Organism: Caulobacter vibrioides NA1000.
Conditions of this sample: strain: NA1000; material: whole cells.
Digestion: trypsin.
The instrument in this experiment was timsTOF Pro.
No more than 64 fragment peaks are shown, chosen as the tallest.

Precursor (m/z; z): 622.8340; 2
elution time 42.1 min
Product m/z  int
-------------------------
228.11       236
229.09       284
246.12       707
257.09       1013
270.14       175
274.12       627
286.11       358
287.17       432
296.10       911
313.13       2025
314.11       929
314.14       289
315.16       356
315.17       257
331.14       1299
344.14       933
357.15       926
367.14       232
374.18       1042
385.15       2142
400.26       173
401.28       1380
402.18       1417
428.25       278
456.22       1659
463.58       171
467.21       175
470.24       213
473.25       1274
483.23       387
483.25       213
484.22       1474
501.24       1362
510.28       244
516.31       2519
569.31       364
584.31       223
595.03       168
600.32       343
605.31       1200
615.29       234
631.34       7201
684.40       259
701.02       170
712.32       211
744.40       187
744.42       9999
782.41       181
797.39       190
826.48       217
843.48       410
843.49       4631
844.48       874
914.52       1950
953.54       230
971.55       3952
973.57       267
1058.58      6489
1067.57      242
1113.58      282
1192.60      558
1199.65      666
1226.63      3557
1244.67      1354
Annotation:
| m/z | ion |
|---|---|
| 401.28 | y3 +ILR |
| 516.31 | y4 +D |
| 631.34 | y5 +D |
| 744.42 | y6 +I |
| 843.49 | y7 +V |
| 914.52 | y8 +A |
| 971.55 | y9 +G |
| 1058.58 | y10 +S |
| 274.12 | b2 +WS |
| 331.14 | b3 +G |
| 402.18 | b4 +A |
| 501.24 | b5 +V |
| 953.54 | y9-18 |
| 313.13 | b3-18 |
| 483.23 | b5-18 |
| 246.12 | a2 |
| 374.18 | a4 |
| 473.25 | a5 |
| 315.16 | internal-SGAV |
| 344.14 | internal-IDD |
Assignment: WSGAVIDDILR [very high, 99%]
PTMs: none | Matched intensity: 67% | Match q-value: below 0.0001 | Protein match: histidine kinase (CCNA_03143, A0A0H3CBI6) | Precursor neutral mass: 1243.653 Da | Residues whose order the peaks leave open: I9-R11